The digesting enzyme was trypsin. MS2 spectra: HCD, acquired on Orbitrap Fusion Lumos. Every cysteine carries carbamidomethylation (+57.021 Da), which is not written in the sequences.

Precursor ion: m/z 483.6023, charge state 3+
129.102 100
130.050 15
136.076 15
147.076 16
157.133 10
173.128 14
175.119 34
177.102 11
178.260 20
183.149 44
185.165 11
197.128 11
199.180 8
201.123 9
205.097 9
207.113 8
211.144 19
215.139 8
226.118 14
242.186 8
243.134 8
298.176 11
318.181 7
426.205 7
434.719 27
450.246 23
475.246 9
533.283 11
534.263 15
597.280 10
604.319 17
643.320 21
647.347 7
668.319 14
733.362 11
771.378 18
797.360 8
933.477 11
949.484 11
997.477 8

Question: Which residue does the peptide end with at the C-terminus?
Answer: It is arginine (R).

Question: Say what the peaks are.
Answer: 175.119 y1 | 450.246 y3 | 597.280 y4 | 668.319 y5 | 797.360 y6 | 997.477 y8 | 242.186 b2 | 533.283 y4-64 | 604.319 y5-64 | 733.362 y6-64 | 933.477 y8-64

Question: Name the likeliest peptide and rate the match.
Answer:
  IKPISLEAM[Oxidation]FQR (prob. 0.99)

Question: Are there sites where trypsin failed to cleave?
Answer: None.

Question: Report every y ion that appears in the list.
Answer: y1, y3, y4, y5, y6 and y8.